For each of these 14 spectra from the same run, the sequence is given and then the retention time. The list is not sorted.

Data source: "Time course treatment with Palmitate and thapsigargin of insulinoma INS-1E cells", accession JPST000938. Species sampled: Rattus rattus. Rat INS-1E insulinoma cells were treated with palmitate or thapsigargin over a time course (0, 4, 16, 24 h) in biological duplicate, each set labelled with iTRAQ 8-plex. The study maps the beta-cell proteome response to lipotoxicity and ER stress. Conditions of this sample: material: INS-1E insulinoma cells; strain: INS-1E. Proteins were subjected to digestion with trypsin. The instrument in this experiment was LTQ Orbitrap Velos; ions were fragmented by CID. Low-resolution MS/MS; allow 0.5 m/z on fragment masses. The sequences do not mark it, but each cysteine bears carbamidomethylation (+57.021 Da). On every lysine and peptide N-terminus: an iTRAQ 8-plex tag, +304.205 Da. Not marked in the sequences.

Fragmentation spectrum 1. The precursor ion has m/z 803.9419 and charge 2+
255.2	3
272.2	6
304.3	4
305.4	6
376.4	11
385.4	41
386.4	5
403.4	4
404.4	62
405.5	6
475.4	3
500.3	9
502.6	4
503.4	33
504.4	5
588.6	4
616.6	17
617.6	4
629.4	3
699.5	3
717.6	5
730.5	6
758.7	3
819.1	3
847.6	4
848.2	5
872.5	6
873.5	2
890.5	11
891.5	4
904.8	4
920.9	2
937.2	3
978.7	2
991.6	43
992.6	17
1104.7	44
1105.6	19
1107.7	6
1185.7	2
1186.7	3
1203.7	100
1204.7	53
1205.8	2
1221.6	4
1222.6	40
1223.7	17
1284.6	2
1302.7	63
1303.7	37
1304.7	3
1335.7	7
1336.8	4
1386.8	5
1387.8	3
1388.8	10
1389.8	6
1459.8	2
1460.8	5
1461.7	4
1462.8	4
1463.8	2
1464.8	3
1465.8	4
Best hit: VVITCTEDLPR
Confidence in the match: 99%
Ions assigned: 1203.7 y10, 404.4 b1, 1204.7 y10+i, 1104.7 y9, 991.6 y8, 385.4 y3, 1222.6 b8, 503.4 b2, 1105.6 y9+i, 1223.7 b8+i, 992.6 y8+i, 616.6 b3, 376.4 a1, 890.5 y7, 500.3 y4, 1335.7 b9, 405.5 b1+i, 730.5 y6, 1107.7 b7, 272.2 y2, 872.5 y7-H2O, 717.6 b4, 504.4 b2+i, 386.4 y3+i, 891.5 y7+i, 617.6 b3+i, 588.6 a3, 1336.8 b9+i, 255.2 y2-NH3, 699.5 b4-H2O, 629.4 y5, 475.4 a2, 1186.7 y10-NH3, 1185.7 y10-H2O, 978.7 b6
RT (min): 58.7

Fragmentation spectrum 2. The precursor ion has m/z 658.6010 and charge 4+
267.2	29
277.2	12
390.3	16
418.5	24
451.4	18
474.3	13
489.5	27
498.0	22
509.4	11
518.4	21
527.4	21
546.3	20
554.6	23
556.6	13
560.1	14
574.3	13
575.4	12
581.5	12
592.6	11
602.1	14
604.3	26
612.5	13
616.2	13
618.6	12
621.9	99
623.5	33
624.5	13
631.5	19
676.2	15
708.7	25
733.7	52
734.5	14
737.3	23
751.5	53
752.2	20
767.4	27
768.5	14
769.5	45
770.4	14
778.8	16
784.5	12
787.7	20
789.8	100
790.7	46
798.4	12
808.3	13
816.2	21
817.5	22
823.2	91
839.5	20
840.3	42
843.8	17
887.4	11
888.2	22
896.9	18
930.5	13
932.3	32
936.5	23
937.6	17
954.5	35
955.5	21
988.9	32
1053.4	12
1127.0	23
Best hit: ALKNNSNDIVNAIM(ox)ELTM(ox)
Confidence in the match: 99%
Ions assigned: 789.8 b9²⁺, 733.7 b8²⁺, 769.5 y6, 954.5 y8, 932.3 b12²⁺, 988.9 b13²⁺, 267.2 y2, 936.5 y8-H2O, 1127.0 b15²⁺, 955.5 y8+i, 839.5 b10²⁺, 896.9 b11²⁺, 937.6 y8-H2O+i, 676.2 b7²⁺, 770.4 y6+i, 509.4 y4 or b4-H2O²⁺
RT (min): 83.2

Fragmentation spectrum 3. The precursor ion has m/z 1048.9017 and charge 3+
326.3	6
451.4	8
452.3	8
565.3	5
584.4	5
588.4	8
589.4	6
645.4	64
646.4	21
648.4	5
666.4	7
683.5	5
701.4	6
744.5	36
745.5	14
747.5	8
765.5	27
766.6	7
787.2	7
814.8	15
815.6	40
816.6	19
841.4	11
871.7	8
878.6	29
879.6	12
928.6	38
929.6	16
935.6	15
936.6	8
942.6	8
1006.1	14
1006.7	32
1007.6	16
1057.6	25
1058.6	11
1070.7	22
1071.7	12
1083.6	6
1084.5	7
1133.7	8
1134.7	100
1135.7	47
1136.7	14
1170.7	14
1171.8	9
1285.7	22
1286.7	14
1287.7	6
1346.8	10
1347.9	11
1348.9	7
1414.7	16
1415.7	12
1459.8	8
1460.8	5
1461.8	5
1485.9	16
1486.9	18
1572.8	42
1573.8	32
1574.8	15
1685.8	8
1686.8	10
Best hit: M(ox)LTVLGAQPDLLSAEDLELAVGHLYR
Confidence in the match: 99%
Ions assigned: 1134.7 b8, 645.4 y5, 1135.7 b8+i, 1572.8 y14, 815.6 y7, 928.6 y8, 744.5 y6, 1573.8 y14+i, 878.6 b5, 765.5 b4, 1057.6 y9, 1285.7 y11, 646.4 y5+i, 816.6 y7+i, 1485.9 y13 or b25²⁺, 929.6 y8+i, 1414.7 y12, 935.6 b6, 1170.7 y10, 1006.1 y18²⁺, 745.5 y6+i, 1286.7 y11+i, 1415.7 y12+i, 879.6 b5+i, 1058.6 y9+i, 1686.8 y15+i, 1346.8 b10, 1171.8 y10+i, 936.6 b6+i, 588.4 y4, 1459.8 b11, 1685.8 y15, 451.4 y3, 452.3 b1, 747.5 b4-H2O, 766.6 b4+i, 666.4 b3, 565.3 b2, 1460.8 b11+i, 648.4 b3-H2O
RT (min): 87.9

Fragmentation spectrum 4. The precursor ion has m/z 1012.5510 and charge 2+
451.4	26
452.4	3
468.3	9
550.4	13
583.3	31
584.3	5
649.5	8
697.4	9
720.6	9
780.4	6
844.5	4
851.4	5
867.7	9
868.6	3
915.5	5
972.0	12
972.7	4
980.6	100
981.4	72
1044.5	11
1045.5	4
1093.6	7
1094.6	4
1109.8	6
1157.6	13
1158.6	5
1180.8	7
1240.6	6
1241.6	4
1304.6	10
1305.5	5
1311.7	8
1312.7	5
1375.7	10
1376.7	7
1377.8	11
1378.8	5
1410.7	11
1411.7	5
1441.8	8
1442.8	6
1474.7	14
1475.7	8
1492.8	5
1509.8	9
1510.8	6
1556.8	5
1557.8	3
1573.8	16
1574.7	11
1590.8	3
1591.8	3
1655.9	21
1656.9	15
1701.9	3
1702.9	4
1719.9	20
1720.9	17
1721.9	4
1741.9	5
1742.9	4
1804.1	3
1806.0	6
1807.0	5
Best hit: YDNM(ox)AELFAVVK
Confidence in the match: 99%
Ions assigned: 980.6 y6, 583.3 b2, 451.4 y1, 1573.8 b11, 1474.7 b10, 550.4 y2, 1157.6 b7, 1574.7 b11+i, 1044.5 b6, 1375.7 b9, 1304.6 b8, 720.6 y4, 697.4 b3, 468.3 b1, 867.7 y5, 1475.7 b10+i, 1441.8 y10, 649.5 y3, 1376.7 b9+i, 1180.8 y8, 1442.8 y10+i, 1109.8 y7, 1158.6 b7+i, 915.5 b5, 1305.5 b8+i, 584.3 b2+i, 844.5 b4, 1045.5 b6+i, 452.4 y1+i, 868.6 y5+i
RT (min): 67.9

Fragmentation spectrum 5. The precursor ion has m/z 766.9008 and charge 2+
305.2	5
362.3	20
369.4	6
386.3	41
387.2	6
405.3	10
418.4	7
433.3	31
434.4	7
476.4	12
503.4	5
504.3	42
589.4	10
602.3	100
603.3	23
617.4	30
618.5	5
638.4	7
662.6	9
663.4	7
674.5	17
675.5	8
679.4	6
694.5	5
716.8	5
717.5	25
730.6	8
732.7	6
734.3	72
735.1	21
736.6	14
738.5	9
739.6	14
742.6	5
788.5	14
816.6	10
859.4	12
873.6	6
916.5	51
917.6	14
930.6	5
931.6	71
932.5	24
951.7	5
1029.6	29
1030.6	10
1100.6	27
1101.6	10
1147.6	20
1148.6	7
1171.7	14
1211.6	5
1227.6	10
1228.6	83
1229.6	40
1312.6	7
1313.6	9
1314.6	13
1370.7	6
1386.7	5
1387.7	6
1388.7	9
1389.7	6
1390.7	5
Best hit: GAALGAADSEGPGR
Confidence in the match: 99%
Ions assigned: 602.3 y6, 931.6 b8, 916.5 y10, 504.3 b3, 386.3 y4, 433.3 b2, 617.4 b4, 1029.6 y11, 1100.6 y12, 717.5 a6 or y7, 932.5 b8+i, 603.3 y6+i, 362.3 b1, 1147.6 b10, 674.5 b5, 1171.7 y13, 788.5 y8, 917.6 y10+i, 859.4 y9, 476.4 a3, 405.3 a2, 816.6 b7, 589.4 a4, 1101.6 y12+i, 1030.6 y11+i, 675.5 b5+i, 1148.6 b10+i, 434.4 b2+i, 369.4 y4-NH3, 387.2 y4+i, 618.5 b4+i
RT (min): 25.3

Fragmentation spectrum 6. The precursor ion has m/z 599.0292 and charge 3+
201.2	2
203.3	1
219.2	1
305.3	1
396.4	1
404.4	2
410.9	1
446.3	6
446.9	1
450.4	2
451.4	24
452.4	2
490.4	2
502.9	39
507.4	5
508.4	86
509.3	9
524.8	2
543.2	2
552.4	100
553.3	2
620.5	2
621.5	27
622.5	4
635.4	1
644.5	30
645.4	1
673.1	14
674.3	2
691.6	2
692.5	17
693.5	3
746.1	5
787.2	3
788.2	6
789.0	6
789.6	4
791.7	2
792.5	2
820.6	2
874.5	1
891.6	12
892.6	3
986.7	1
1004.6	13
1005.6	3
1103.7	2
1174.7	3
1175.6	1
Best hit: GTDLEALVAIGK
Confidence in the match: 99%
Ions assigned: 552.4 b8²⁺, 508.4 y2, 502.9 b7²⁺, 644.5 b10²⁺, 621.5 y3, 451.4 y1, 692.5 y4, 673.1 b11²⁺, 1004.6 b7, 891.6 b6, 509.3 y2+i, 622.5 y3+i, 693.5 y4+i, 1174.7 b9, 1005.6 b7+i, 892.6 b6+i, 791.7 y5, 452.4 y1+i, 1175.6 b9+i
RT (min): 71.5

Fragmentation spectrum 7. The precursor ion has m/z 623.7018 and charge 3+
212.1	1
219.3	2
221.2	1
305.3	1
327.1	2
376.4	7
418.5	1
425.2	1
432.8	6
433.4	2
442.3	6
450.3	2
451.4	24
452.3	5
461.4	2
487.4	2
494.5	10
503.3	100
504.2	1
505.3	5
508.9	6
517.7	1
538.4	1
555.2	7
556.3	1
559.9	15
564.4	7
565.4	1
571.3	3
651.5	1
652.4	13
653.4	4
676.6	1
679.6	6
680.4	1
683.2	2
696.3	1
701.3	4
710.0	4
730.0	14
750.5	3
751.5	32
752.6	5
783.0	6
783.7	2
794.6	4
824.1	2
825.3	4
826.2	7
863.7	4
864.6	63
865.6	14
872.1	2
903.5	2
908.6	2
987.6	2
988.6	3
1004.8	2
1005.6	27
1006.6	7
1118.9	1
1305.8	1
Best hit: SIFVLPNDDLK
Confidence in the match: 99%
Ions assigned: 503.3 y6²⁺, 864.6 b5, 751.5 b4, 1005.6 y6, 451.4 y1, 559.9 y7²⁺, 865.6 b5+i, 652.4 b3, 494.5 y6-H2O²⁺, 1006.6 y6+i, 564.4 y2, 432.8 b5²⁺, 452.3 y1+i, 752.6 b4+i, 505.3 b2, 710.0 b10²⁺, 794.6 y4, 988.6 y6-NH3, 987.6 y6-H2O, 908.6 y5, 565.4 y2+i, 1305.8 b9
RT (min): 70.6

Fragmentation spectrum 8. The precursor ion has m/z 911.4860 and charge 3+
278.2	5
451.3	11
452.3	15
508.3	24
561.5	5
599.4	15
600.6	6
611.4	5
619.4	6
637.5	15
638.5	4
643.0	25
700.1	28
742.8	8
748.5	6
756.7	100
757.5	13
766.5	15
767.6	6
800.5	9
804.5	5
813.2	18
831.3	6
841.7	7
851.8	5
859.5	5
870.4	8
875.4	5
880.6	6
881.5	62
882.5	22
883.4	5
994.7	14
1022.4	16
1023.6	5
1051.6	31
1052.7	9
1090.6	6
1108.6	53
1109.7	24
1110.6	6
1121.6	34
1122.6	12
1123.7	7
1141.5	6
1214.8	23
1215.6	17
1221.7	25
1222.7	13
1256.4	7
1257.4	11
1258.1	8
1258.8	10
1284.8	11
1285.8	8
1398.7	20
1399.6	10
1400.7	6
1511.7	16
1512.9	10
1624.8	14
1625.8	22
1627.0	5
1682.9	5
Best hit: FFPYYVYNIIGGLDEEGK
Confidence in the match: 99%
Ions assigned: 756.7 b9²⁺, 881.5 y5, 1108.6 y8, 1121.6 b6, 1051.6 y7, 700.1 b8²⁺, 643.0 b7²⁺, 1221.7 y9, 1109.7 y8+i, 508.3 y2, 882.5 y5+i, 1398.7 b8, 813.2 b10²⁺, 1511.7 b9, 637.5 y3, 452.3 b1, 599.4 b2, 766.5 y4, 1624.8 b10, 994.7 y6, 1222.7 y9+i, 1122.6 b6+i, 451.3 y1, 1284.8 b7, 1399.6 b8+i, 1512.9 b9+i, 1052.7 y7+i, 870.4 b12²⁺, 1285.8 b7+i, 600.6 b2+i, 1090.6 y8-H2O, 748.5 y4-H2O, 619.4 y3-H2O, 767.6 y4+i, 611.4 y9²⁺, 859.5 b4, 638.5 y3+i
RT (min): 94.0

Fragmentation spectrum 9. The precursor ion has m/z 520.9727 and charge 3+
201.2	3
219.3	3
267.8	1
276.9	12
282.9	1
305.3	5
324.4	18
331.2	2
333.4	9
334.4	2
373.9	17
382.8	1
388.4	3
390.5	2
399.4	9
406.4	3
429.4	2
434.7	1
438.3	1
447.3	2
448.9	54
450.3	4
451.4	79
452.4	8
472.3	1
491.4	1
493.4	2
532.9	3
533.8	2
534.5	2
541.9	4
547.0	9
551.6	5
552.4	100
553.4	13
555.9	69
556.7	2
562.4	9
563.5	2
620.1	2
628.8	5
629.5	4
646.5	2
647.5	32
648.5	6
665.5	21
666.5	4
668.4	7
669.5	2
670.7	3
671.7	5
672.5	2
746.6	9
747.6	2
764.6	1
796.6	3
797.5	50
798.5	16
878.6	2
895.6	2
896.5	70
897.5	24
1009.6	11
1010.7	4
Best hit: TDFEVLTK
Confidence in the match: 99%
Ions assigned: 552.4 y2, 451.4 y1, 896.5 b5, 555.9 b7²⁺, 448.9 b5²⁺, 797.5 b4, 647.5 y3-H2O, 897.5 b5+i, 665.5 y3, 373.9 y4-H2O²⁺, 798.5 b4+i, 553.4 y2+i, 276.9 y2²⁺, 1009.6 b6, 333.4 y3²⁺, 547.0 b7-H2O²⁺, 399.4 b4²⁺, 746.6 y4-H2O, 452.4 y1+i, 668.4 b3, 1010.7 b6+i, 666.5 y3+i, 406.4 b1, 669.5 b3+i, 493.4 a2, 747.6 y4-H2O+i, 447.3 y5²⁺, 764.6 y4
RT (min): 58.5

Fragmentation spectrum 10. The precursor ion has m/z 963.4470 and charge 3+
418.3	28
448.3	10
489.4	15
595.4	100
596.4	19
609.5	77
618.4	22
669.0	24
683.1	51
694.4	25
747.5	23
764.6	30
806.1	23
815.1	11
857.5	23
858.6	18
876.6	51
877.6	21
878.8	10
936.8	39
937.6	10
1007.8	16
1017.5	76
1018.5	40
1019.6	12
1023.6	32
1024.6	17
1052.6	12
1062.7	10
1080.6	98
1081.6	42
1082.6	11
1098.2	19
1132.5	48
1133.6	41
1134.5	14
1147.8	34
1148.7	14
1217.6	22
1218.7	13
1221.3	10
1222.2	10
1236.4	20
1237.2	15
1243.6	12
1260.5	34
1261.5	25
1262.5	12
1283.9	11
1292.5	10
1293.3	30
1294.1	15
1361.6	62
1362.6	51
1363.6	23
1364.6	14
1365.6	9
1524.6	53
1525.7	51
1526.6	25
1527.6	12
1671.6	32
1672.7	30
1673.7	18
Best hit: LAEEEFGHFYTQDCYVFLCR
Confidence in the match: 99%
Ions assigned: 595.4 y4, 1080.6 b7, 609.5 b8²⁺, 1017.5 y7, 1361.6 y10, 1524.6 y11, 1525.7 y11+i, 1362.6 y10+i, 876.6 b5, 683.1 b9²⁺, 1132.5 y8, 1081.6 b7+i, 1133.6 y8+i, 1018.5 y7+i, 936.8 b13²⁺, 1147.8 b16²⁺, 1260.5 y9, 1023.6 b6, 764.6 b10²⁺, 418.3 b1, 1261.5 y9+i, 694.4 y5, 747.5 b4, 806.1 b11-H2O²⁺, 857.5 y6, 1217.6 b8, 618.4 b3, 877.6 b5+i, 1236.4 y19²⁺, 1098.2 b15²⁺, 596.4 y4+i, 1024.6 b6+i, 489.4 b2, 1218.7 b8+i, 1243.6 y9-NH3, 1052.6 a7, 815.1 b11²⁺, 878.8 b12²⁺, 1221.3 b17²⁺, 448.3 y3
RT (min): 77.7

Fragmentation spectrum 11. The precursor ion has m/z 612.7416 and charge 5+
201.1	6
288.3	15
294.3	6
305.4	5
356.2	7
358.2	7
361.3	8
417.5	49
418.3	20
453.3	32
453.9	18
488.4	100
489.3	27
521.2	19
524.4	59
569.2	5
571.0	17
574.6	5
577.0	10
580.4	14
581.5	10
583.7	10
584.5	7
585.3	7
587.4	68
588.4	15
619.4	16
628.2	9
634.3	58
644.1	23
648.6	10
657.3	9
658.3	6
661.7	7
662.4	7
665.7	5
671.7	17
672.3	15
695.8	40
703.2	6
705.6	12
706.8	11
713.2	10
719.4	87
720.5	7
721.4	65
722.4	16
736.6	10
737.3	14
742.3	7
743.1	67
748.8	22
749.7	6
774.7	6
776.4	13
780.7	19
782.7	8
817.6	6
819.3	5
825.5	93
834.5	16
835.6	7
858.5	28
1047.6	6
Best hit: SEAELAAALGDKHVLETEVAELR
Confidence in the match: 99%
Ions assigned: 488.4 y4, 825.5 b18³⁺, 719.4 y17³⁺, 587.4 y5, 743.1 y18³⁺, 721.4 b4, 524.4 b8²⁺, 634.3 y14³⁺, 417.5 y3, 695.8 y16³⁺, 453.3 b6²⁺, 858.5 b19³⁺, 489.3 y4+i, 748.8 b16³⁺, 418.3 y3+i, 521.2 b2, 780.7 y19³⁺, 722.4 b4+i, 834.5 b5, 588.4 y5+i, 288.3 y2, 705.6 b15³⁺, 577.0 y12³⁺, 648.6 y11²⁺, 835.6 b5+i, 294.3 y5²⁺, 817.6 y7, 1047.6 b8
RT (min): 77.6

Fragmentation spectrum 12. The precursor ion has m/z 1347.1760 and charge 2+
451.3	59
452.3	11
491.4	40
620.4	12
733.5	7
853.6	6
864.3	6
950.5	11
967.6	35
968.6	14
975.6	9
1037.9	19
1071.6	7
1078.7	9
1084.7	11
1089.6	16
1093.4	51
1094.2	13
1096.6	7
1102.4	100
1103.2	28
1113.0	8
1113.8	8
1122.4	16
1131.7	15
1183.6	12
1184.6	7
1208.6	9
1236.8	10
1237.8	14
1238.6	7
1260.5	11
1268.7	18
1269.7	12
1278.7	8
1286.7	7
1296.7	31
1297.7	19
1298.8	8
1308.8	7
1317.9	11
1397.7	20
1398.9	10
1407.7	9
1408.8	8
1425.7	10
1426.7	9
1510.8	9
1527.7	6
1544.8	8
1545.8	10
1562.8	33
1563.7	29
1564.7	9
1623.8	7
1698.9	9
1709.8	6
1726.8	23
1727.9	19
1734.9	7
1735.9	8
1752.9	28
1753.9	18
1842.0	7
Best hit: ADELGGQRHELSENLSSDYLR
Confidence in the match: 99%
Ions assigned: 1102.4 y19²⁺, 451.3 y3, 491.4 b2, 967.6 y8, 1562.8 y13, 1296.7 y11, 1563.7 y13+i, 1726.8 b13, 1397.7 b10, 1727.9 b13+i, 1297.7 y11+i, 1268.7 b9, 1131.7 b8, 968.6 y8+i, 1183.6 y10, 620.4 b3, 1269.7 b9+i, 452.3 y3+i, 950.5 y8-NH3, 1425.7 y12, 1398.9 b10+i, 1545.8 y13-NH3, 975.6 b7, 1510.8 b11, 1698.9 a13, 1407.7 y12-H2O, 1426.7 y12+i, 1408.8 y12-H2O+i, 1278.7 y11-H2O, 1544.8 y13-H2O, 1113.8 b8-H2O, 1113.0 b18-H2O²⁺, 1096.6 y9, 733.5 b4, 1184.6 y10+i, 1709.8 b13-NH3, 853.6 y7
RT (min): 56.5

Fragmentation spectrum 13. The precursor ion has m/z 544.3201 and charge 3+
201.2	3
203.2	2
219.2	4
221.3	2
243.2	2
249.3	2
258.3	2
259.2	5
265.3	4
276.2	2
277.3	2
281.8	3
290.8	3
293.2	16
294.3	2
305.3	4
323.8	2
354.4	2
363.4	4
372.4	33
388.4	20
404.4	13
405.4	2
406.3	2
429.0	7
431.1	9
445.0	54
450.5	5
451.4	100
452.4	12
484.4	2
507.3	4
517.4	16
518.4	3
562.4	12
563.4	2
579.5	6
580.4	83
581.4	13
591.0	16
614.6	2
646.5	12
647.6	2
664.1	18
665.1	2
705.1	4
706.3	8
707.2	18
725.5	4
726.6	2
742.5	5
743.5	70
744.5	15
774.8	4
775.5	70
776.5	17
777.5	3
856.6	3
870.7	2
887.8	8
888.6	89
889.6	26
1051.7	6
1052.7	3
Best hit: VIEEIYEK
Confidence in the match: 99%
Ions assigned: 451.4 y1, 888.6 b5, 580.4 y2, 743.5 y3, 775.5 b4, 445.0 b5²⁺, 372.4 y3²⁺, 889.6 b5+i, 388.4 b4²⁺, 776.5 b4+i, 517.4 b2 or b6-H2O²⁺, 591.0 b7²⁺, 744.5 y3+i, 404.4 b1, 581.4 y2+i, 562.4 y2-H2O, 646.5 b3, 452.4 y1+i, 429.0 y4²⁺, 1051.7 b6, 725.5 y3-H2O, 1052.7 b6+i, 290.8 y2²⁺, 856.6 y4, 726.6 y3-H2O+i, 563.4 y2-H2O+i, 405.4 b1+i, 647.6 b3+i
RT (min): 66.1

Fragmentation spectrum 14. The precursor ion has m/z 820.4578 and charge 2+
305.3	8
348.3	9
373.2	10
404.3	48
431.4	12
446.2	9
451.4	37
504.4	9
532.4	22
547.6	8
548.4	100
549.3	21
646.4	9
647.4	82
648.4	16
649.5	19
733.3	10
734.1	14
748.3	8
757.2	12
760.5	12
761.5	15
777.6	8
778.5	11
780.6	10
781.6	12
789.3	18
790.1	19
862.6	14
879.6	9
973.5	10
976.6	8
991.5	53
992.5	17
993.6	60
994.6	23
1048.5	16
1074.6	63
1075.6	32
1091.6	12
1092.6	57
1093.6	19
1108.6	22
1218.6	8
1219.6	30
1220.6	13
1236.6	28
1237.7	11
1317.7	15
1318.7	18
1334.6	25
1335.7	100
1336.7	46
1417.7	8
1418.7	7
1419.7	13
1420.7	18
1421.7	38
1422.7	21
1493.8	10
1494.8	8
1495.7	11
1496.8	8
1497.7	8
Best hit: VQDNTETPK
Confidence in the match: 99%
Ions assigned: 548.4 y2, 647.4 b3, 1074.6 b7-H2O, 993.6 y6, 1092.6 b7, 991.5 b6, 404.3 b1, 451.4 y1, 1075.6 b7-H2O+i, 1219.6 y8-NH3, 1236.6 y8, 994.6 y6+i, 532.4 b2, 1108.6 y7, 549.3 y2+i, 649.5 y3, 1093.6 b7+i, 992.5 b6+i, 648.4 b3+i, 761.5 b4, 862.6 b5, 1220.6 y8-NH3+i, 1091.6 y7-NH3, 760.5 y4-H2O, 778.5 y4, 1237.7 y8+i, 973.5 b6-H2O, 504.4 a2, 879.6 y5, 976.6 y6-NH3
RT (min): 13.0